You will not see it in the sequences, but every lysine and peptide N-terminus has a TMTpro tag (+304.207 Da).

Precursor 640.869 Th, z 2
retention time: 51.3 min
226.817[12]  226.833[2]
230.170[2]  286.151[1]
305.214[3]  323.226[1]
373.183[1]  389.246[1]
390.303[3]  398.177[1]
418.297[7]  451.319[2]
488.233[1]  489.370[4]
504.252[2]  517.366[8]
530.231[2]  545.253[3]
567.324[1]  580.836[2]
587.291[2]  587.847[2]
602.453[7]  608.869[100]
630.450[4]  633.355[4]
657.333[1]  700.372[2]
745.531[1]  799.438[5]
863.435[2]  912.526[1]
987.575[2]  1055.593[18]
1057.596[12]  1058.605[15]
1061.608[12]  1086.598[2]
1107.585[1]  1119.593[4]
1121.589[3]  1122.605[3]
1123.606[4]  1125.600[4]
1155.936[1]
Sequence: LVIM[Oxidation]GGSAGR
Confidence: 90%
Mods: oxidation on M4
Share of listed intensity explained: 55%
Backbone bonds with an ion: 4 of 9
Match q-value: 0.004
Precursor neutral mass: 1279.723 Da
Stretches of unproven order: G5-R10
Peak annotations: 504.252 (y6+), 863.435 (y9+ +VIM[Oxidation]), 418.297 (b1+ +L), 517.366 (b2+ +V), 630.450 (b3+ +I), 286.151 (y3-NH3+), 373.183 (y4-NH3+), 587.291 (y7-CH4SO+), 700.372 (y8-CH4SO+), 799.438 (y9-CH4SO+), 390.303 (a1+), 489.370 (a2+), 602.453 (a3+), 608.869 (p-CH4SO++), 305.214 (tag ion)

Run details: The peptides come from proteins digested with trypsin. The peptides were measured on Orbitrap Fusion Lumos.